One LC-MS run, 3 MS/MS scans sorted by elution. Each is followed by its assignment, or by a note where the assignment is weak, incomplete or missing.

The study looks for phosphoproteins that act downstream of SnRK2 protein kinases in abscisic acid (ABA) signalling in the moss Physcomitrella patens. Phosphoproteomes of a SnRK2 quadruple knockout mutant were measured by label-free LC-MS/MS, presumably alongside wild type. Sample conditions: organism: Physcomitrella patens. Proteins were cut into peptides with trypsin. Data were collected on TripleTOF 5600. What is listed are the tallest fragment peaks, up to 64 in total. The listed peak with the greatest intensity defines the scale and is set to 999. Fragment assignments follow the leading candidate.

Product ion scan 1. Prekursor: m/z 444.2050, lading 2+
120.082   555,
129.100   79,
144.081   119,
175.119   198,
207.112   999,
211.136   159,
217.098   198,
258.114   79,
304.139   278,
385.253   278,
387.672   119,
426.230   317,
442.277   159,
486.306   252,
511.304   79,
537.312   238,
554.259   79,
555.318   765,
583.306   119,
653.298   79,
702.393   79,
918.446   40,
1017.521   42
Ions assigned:
- 207.11: a2
- 555.32: y5-H3PO4
- 120.08: imm(F)
- 385.25: y3
- 486.31: y4
- 175.12: y1
- 217.10: b2-H2O
- 653.30: y5
- 702.39: y6-H3PO4
Best candidate: SFS[Phospho]TPLR
ID confidence: 90%
Next best: SFST[Phospho]PLR (5%)
The doubt is over which residue is modified.
Mass error: +0.5 ppm
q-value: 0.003
Order not shown by the fragments: S1-F2, P5-L6

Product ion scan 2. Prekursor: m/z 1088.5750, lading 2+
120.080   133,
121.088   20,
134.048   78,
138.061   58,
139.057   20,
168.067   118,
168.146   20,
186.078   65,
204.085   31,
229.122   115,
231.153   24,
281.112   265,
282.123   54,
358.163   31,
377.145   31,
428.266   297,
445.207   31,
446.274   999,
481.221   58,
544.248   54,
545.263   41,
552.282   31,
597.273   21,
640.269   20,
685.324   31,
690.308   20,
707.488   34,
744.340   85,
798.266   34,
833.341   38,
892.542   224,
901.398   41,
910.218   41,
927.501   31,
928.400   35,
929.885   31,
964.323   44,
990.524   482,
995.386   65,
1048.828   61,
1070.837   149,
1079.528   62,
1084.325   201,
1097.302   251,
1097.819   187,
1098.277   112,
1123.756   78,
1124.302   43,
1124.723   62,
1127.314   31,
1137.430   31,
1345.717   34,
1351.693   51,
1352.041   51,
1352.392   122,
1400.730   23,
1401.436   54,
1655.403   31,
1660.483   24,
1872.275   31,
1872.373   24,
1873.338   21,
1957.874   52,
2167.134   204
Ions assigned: none
Best candidate: unknown

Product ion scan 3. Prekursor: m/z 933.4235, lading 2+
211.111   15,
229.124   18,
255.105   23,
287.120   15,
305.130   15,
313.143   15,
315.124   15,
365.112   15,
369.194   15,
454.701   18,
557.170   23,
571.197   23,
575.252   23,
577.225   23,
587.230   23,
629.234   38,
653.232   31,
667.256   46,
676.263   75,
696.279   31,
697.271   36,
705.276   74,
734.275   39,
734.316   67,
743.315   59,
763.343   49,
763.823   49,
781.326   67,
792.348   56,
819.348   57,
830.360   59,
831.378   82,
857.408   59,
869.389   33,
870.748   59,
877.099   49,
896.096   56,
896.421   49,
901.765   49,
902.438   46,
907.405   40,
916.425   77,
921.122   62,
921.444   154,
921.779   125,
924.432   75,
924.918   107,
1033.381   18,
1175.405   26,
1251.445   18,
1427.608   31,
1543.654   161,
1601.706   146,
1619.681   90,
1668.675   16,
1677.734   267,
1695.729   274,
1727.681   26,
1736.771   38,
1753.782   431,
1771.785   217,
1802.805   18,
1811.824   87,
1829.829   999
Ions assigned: none
Best candidate: no peptide assigned